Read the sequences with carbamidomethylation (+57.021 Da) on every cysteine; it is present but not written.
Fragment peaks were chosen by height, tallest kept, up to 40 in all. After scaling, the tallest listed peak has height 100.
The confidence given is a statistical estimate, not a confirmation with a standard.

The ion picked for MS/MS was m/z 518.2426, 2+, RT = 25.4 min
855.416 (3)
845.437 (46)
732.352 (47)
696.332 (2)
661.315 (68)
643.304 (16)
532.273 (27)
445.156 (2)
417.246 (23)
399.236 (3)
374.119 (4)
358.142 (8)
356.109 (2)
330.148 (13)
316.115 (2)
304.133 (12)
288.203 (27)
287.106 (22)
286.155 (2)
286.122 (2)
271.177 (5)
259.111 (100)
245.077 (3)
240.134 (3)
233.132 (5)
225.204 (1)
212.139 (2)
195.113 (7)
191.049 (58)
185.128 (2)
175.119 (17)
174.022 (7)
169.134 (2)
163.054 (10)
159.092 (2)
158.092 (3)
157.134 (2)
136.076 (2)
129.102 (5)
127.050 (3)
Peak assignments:
661.315: y5
191.049: b1
732.352: y6
845.437: y7
532.273: y4
288.203: y2
417.246: y3
175.119: y1
643.304: y5-H2O
304.133: b2
163.054: a1
271.177: y2-NH3
374.119: internal EDE
158.092: y1-NH3
240.134: b2-CH4SO
245.077: internal ED
399.236: y3-H2O
157.134: internal LA-CO
356.109: internal EDE-H2O
185.128: internal LA
445.156: internal AEDE
316.115: internal AED
286.122: b2-H2O
Best hit: (carb)-M(ox)LAEDELR (prob. 90%)
Modifications: carbamylation on the N-terminus and oxidation on M1 | Mass error: +0.4 ppm | Bonds covered: 7 of 7 | Neutral mass: 1034.471 Da | Order not shown by the fragments: none

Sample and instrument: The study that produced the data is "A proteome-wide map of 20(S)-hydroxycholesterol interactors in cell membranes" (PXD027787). The origin of the sample is Mus musculus. Biotinylated probe pulldowns from NIH3T3 cell lysates; on-bead reduction, alkylation and trypsin digestion; C18 stage-tip desalting; TMT6/TMT10 labelling or label-free; Orbitrap Eclipse with real-time search and Q Exactive HF. Sample details: strain: NIH3T3; material: cell lysate; extract: biotinylated 20(S)-hydroxycholesterol probe pulldown. For digestion, trypsin was used. Ion dissociation was performed by HCD.